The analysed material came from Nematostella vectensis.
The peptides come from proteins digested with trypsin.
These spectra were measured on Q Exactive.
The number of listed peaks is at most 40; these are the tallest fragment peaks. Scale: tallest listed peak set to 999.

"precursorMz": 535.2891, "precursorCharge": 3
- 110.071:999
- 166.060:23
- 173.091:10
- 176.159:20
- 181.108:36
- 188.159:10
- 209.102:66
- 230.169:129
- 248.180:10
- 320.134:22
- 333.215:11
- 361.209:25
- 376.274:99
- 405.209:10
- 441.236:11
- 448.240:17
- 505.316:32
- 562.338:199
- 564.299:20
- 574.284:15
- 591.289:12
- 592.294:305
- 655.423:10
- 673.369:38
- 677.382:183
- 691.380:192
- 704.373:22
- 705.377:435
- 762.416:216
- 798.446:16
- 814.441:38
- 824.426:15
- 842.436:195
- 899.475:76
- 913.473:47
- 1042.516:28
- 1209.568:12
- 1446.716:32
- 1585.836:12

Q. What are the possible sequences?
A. (tmt)-MSSGIHAEGEK(tmt) 99%

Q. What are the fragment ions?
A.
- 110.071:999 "imm. H"
- 166.060:23 "none"
- 173.091:10 "none"
- 176.159:20 "none"
- 181.108:36 "internal HA-CO"
- 188.159:10 "none"
- 209.102:66 "internal HA"
- 230.169:129 "intact tag"
- 248.180:10 "none"
- 320.134:22 "none"
- 333.215:11 "a1"
- 361.209:25 "b1"
- 376.274:99 "y1"
- 405.209:10 "none"
- 441.236:11 "y6-H2O^2+"
- 448.240:17 "b2"
- 505.316:32 "y2"
- 562.338:199 "y3"
- 564.299:20 "a4"
- 574.284:15 "b4-H2O"
- 591.289:12 "none"
- 592.294:305 "b4"
- 655.423:10 "none"
- 673.369:38 "y4-H2O"
- 677.382:183 "a5"
- 691.380:192 "y4"
- 704.373:22 "none"
- 705.377:435 "b5"
- 762.416:216 "y5"
- 798.446:16 "none"
- 814.441:38 "a6"
- 824.426:15 "b6-H2O"
- 842.436:195 "b6"
- 899.475:76 "y6"
- 913.473:47 "b7"
- 1042.516:28 "b8"
- 1209.568:12 "none"
- 1446.716:32 "none"
- 1585.836:12 "none"

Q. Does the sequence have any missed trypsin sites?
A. No.